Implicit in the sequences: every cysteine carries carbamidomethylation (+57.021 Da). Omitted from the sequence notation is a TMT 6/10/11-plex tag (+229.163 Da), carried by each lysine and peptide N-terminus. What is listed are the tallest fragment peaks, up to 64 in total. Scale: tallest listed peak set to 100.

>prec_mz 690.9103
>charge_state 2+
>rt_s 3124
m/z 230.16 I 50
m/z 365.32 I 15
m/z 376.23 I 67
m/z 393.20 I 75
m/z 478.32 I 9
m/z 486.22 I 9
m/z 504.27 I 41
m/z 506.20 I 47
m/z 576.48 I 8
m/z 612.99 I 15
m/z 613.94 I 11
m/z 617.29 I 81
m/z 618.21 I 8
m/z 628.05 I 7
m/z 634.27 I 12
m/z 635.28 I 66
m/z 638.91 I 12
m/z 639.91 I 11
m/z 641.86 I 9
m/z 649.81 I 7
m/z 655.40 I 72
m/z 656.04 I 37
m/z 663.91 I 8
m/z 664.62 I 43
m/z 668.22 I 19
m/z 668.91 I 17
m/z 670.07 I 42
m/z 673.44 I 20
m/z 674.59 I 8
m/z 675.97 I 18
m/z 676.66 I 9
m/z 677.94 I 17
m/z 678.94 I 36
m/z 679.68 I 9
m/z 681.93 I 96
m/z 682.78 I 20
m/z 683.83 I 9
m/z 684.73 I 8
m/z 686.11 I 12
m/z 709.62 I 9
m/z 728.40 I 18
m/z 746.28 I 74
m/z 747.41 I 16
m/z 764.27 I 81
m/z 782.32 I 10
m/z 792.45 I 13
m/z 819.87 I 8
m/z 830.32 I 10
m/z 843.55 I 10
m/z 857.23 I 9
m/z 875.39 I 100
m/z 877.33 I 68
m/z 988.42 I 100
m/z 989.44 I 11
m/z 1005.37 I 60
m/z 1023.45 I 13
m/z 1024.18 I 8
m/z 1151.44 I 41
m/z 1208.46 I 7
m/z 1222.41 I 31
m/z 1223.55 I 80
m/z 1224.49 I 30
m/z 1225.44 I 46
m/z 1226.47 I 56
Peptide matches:
1) YIEELQK | about even
2) YLEELQK | about even
The I/L forms fit the peaks equally well.
Precursor neutral mass: 1379.806 Da
Annotation for the first candidate:
y_1: 376.23
b_1: 393.20
a_2: 478.32
y_2-H2O: 486.22
y_2: 504.27
b_2: 506.20
y_3: 617.29
y_3 isotope: 618.21
b_3: 635.28
p-H2O++: 681.93
y_4-H2O: 728.40
y_4: 746.28
y_4 isotope: 747.41
b_4: 764.27
y_5: 875.39
b_5: 877.33
y_6: 988.42
y_6 isotope: 989.44
b_6: 1005.37

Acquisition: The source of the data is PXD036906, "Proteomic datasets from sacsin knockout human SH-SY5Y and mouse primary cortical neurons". The sample material stems from Mus musculus. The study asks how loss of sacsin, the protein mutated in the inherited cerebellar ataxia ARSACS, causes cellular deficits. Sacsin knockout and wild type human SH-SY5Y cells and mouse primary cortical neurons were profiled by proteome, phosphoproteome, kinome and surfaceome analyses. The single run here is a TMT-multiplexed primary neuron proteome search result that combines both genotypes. Proteolytic enzyme: trypsin. The spectra were recorded with CID fragmentation. MS2 resolution: low (0.5 m/z tolerance).